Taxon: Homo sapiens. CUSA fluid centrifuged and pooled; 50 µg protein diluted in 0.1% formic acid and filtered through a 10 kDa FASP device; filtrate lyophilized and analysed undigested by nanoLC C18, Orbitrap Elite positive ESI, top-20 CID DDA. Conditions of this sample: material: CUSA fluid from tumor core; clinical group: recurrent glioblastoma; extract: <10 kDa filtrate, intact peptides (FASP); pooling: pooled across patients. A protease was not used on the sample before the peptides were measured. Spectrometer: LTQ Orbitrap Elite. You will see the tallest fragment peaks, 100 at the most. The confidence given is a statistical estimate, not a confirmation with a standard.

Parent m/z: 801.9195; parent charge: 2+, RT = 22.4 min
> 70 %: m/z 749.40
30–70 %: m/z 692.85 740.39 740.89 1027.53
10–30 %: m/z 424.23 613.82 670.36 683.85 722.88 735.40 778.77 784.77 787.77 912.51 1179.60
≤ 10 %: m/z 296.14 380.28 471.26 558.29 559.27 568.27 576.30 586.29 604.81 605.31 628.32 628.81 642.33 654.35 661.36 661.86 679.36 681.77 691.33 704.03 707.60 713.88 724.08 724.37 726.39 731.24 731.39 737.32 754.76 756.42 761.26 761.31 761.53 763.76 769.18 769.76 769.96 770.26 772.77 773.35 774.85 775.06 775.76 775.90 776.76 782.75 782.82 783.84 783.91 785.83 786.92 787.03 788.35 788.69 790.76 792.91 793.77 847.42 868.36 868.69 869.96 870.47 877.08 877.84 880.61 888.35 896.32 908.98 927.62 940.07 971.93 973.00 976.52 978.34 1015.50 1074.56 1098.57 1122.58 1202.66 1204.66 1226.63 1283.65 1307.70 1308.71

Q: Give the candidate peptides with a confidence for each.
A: SAHKGFKGVDAQGTLS (secure, 99%)

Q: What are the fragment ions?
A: b3 296.14, b4 424.23, y6-H2O 558.29, y6-NH3 559.27, y6 576.30, b12-H2O²⁺ 604.81, b12-NH3²⁺ 605.31, b12²⁺ 613.82, b6 628.32, b13²⁺ 642.33, y13²⁺ 654.35, b14-H2O²⁺ 683.85, y7 691.33, b14²⁺ 692.85, y14-H2O²⁺ 713.88, y14²⁺ 722.88, b15-H2O²⁺ 740.39, b15-H2O²⁺ isotope 740.89, b15²⁺ 749.40, b7 756.42, prec-H2O²⁺ 792.91, y9 847.42, b9 912.51, b10 1027.53, b11 1098.57, y11 1122.58, y12 1179.60, b12 1226.63, b13 1283.65, y13 1307.70, y13 isotope 1308.71